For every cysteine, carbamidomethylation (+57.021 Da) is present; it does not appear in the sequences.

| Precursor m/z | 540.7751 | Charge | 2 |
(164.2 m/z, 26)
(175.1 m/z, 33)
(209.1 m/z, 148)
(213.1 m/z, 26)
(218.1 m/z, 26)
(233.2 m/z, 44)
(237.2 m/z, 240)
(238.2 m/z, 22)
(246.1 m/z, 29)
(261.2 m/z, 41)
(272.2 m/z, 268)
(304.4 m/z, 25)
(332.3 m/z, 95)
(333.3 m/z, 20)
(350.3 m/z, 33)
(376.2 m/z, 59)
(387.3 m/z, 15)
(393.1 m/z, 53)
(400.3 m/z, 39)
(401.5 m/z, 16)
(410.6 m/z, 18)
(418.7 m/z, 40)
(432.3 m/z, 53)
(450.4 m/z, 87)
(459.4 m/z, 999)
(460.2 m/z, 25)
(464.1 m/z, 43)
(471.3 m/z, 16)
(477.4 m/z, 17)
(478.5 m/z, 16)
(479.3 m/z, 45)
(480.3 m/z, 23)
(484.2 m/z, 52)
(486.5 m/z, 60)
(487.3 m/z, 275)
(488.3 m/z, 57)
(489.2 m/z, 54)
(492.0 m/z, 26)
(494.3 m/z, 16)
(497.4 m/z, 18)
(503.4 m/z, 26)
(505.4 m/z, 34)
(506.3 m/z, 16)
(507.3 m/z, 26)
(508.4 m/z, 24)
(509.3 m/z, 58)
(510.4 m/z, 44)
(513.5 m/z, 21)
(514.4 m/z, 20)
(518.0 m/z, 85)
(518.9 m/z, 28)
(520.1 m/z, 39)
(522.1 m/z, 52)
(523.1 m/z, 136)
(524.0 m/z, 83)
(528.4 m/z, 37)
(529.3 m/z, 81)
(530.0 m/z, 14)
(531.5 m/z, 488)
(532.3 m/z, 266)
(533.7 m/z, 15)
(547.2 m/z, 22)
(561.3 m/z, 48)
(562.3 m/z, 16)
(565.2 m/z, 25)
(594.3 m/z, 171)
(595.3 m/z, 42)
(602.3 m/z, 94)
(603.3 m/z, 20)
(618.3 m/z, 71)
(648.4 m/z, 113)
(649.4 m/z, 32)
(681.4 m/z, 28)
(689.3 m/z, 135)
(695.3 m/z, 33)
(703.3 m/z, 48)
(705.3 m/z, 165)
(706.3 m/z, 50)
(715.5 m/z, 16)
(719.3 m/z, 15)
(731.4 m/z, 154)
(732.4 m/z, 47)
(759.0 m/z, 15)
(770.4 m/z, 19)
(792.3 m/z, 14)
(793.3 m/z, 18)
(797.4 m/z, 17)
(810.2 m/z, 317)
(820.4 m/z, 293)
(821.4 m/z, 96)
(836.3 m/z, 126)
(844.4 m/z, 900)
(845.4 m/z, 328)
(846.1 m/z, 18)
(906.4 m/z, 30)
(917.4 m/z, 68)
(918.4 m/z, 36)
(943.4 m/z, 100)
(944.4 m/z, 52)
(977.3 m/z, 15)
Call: HVLEDSPAGR
Confidence: 99%
Mods: none | Calculated monoisotopic mass: 1079.5360 Da | Error: -0.3 ppm | Backbone bonds with an ion: 7 of 9 | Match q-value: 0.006 | Stretches of unproven order: P7-G9
Ion assignments:
m/z 175.1: y1
m/z 209.1: a2
m/z 237.2: b2
m/z 332.3: b3-H2O
m/z 350.3: b3
m/z 400.3: y4
m/z 479.3: b4
m/z 487.3: y5
m/z 488.3: y5 13C
m/z 531.5: p-H2O^2
m/z 594.3: b5
m/z 595.3: b5 13C
m/z 602.3: y6
m/z 603.3: y6 13C
m/z 681.4: b6
m/z 731.4: y7
m/z 732.4: y7 13C
m/z 844.4: y8
m/z 845.4: y8 13C
m/z 906.4: b9
m/z 943.4: y9
m/z 944.4: y9 13C

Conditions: Sample: Magallana gigas. Recorded for this sample: material: gill mitochondria; extract: phosphoprotein-enriched mitochondrial proteins. The enzyme used for digestion was trypsin. The fragment scans are low resolution (about ±0.5 m/z).